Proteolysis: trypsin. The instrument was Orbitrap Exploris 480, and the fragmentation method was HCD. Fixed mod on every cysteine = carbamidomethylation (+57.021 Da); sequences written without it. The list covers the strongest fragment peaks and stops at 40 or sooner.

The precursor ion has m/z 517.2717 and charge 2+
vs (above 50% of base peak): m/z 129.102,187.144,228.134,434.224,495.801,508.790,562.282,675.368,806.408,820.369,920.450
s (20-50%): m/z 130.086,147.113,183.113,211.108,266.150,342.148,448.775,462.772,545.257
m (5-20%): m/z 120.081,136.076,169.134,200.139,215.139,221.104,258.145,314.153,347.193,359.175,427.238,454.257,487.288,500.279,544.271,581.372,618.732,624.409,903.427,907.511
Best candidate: LNMLQSAEK
Est. probability: 0.99
PTMs: none | Precursor error: +1.4 ppm | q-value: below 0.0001 | Residues whose order the peaks leave open: A7-E8
Identified fragments: 147.113: y1+ | 347.193: y3+ | 434.224: y4+ | 562.282: y5+ | 675.368: y6+ | 806.408: y7+ | 920.450: y8+ | 228.134: b2+ | 359.175: b3+ | 129.102: y1-H2O+ | 130.086: y1-NH3+ | 258.145: y2-H2O+ | 544.271: y5-H2O+ | 545.257: y5-NH3+ | 903.427: y8-NH3+ | 211.108: b2-NH3+ | 342.148: b3-NH3+ | 200.139: a2+